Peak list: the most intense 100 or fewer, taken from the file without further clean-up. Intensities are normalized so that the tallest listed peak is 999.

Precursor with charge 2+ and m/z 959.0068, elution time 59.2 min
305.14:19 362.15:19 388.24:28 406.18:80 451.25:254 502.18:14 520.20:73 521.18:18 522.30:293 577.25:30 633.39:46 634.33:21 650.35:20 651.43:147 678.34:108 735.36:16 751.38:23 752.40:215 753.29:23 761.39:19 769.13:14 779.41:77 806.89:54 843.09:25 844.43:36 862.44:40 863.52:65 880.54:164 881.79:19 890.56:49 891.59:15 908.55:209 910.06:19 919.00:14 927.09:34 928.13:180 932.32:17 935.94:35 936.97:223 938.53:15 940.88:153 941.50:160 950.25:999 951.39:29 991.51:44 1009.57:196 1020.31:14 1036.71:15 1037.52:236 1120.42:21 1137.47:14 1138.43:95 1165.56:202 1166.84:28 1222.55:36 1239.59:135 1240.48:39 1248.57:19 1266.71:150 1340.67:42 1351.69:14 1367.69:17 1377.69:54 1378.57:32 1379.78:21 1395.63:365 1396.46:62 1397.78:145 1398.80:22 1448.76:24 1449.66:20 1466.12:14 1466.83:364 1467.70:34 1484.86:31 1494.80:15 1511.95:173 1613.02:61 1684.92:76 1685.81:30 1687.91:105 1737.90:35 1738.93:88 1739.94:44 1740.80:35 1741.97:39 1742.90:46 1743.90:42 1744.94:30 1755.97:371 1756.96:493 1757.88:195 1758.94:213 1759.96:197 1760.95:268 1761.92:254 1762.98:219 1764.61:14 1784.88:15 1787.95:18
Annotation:
451.25 y1
522.30 y2
651.43 y3
752.40 y4
880.54 y5
1009.57 y6
1138.43 y7
1239.59 y8
1340.67 y9
1397.78 y10
1511.95 y11
406.18 b1
520.20 b2
577.25 b3
678.34 b4
779.41 b5
908.55 b6
1037.52 b7
1165.56 b8
1266.71 b9
1395.63 b10
1466.83 b11
633.39 y3-H2O
862.44 y5-H2O
863.52 y5-NH3
991.51 y6-H2O
1222.55 y8-NH3
890.56 b6-H2O
1377.69 b10-H2O
1448.76 b11-H2O
751.38 a5
950.25 precursor-H2O++
521.18 b2 iso1
753.29 y4 iso1
1240.48 y8 iso1
1396.46 b10 iso1
1398.80 y10 iso1
1467.70 b11 iso1
Sequence: [TMTpro]-TNGTTEEQTEAK[TMTpro]
Certainty: 0.99
Alternative assignments: none close
Modifications: a TMTpro tag on the N-terminus and a TMTpro tag on K12
Theoretical neutral mass: 1915.9984 Da
Explained intensity: 55%
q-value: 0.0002
Source protein: Cell growth-regulating nucleolar protein (Lyar, Q08288)
Residues the ladder does not order: none

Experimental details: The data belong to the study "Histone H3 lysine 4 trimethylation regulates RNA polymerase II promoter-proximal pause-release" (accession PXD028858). Organism(s): Mus musculus. Sample conditions: strain: E14 embryonic stem cells, DPY30-mAID; material: cells; extract: immunoprecipitate; mixed conditions: vehicle (DMSO) 0 h and auxin 8 h; anti-RNA polymerase II and IgG control pull-downs. Digested with trypsin. Data were collected with CID fragmentation on Orbitrap Fusion Lumos. Fragments were measured at unit resolution, so match them within 0.5 m/z.